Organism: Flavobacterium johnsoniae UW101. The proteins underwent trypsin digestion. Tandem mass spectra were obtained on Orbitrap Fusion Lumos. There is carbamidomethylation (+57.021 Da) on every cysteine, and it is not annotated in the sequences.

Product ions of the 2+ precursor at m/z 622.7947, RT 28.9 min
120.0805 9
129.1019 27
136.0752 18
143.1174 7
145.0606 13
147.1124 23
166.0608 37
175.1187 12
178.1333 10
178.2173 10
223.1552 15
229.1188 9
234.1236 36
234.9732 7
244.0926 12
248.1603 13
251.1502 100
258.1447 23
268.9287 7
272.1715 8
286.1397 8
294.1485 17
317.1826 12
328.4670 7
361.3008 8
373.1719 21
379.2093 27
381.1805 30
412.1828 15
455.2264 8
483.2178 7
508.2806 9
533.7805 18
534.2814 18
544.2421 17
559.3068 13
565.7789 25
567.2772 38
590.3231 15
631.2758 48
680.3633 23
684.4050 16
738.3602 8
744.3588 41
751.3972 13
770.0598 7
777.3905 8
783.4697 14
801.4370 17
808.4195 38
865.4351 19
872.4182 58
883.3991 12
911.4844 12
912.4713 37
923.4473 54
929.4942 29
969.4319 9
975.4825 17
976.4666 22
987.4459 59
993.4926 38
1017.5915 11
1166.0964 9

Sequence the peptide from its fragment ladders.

Given a precursor m/z of 622.7947 and a charge of 2+, the neutral mass equals 1243.575 Da.

y series from the C-terminal end, starting value H2O + H+ (19.018):
y1 147.1124: +128.0946 = K
y2 294.1485: +147.0361 = M(+15.99)
y3 381.1805: +87.0320 = S
y4 544.2421: +163.0616 = Y
y5 631.2758: +87.0337 = S
y6 744.3588: +113.0830 = L/I
y(n) 872.4182: +128.0594 = a gap, perhaps Q, or A + G
y(n) 987.4459: +115.0277 = D
From the last y ion to the whole peptide (MH+): 257.14 = a gap, perhaps A + W, or E + K, or R + T

b series from the N-terminal end, starting value H+ (1.007):
b2 145.0606: +144.0533 = a gap, perhaps G + S
b3 258.1447: +113.0841 = L/I
b4 373.1719: +115.0272 = D

Partial sequence: (144.0533 Da)LD(128.0594 Da)LSYSM(ox)K. L stands for leucine or isoleucine, which have the same mass.

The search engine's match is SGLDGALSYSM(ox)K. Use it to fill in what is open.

SG accounts for the 144.0533 gap (calc. 144.053).
GA accounts for the 128.0594 gap (calc. 128.059).
The peptide's calculated mass is 1243.575 Da.

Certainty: 0.99
What each peak is: {"y1": 147.1124, "y2": 294.1485, "y3": 381.1805, "y4": 544.2421, "y5": 631.2758, "y6": 744.3588, "y8": 872.4182, "y9": 987.4459, "b2": 145.0606, "b3": 258.1447, "b4": 373.1719, "y1-H2O": 129.1019, "y3-CH4SO": 317.1826, "y5-CH4SO": 567.2772, "y6-CH4SO": 680.3633, "y7-CH4SO": 751.3972, "y8-CH4SO": 808.4195, "y9-CH4SO": 923.4473, "y9-H2O": 969.4319, "b5-H2O": 412.1828, "b6-H2O": 483.2178, "internal-DGA": 244.0926, "internal-GLD": 286.1397, "imm Y": 136.0752}